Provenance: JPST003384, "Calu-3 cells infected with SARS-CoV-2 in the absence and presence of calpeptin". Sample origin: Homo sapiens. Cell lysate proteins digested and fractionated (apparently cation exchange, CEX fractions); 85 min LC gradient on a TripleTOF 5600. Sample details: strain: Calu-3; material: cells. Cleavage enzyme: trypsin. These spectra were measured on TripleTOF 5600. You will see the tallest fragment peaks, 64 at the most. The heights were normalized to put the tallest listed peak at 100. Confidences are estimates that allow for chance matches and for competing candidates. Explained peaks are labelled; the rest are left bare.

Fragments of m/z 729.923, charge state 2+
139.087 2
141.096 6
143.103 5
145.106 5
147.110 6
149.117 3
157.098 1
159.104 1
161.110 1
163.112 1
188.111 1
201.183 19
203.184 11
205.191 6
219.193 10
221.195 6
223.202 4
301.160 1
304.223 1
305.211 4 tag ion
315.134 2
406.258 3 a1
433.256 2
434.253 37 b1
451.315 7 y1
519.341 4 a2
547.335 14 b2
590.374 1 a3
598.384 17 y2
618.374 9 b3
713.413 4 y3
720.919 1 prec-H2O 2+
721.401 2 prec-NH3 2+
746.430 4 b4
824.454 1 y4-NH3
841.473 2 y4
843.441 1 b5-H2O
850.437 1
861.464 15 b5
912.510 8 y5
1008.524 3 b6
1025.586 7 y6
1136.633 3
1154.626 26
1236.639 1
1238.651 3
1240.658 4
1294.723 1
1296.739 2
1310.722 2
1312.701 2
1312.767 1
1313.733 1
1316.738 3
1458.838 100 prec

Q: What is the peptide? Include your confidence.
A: (+304.21)-EIAQDFK(+304.21) (confidence 99%)

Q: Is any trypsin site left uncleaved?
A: No.

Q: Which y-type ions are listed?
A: y1, y2, y3, y4, y5 and y6.

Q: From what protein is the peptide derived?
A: Histone H3.3 (H3-3A, P84243), residues 74 to 80 (not unique: other genes encoding it, 3).

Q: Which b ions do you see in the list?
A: b1, b2, b3, b4, b5 and b6.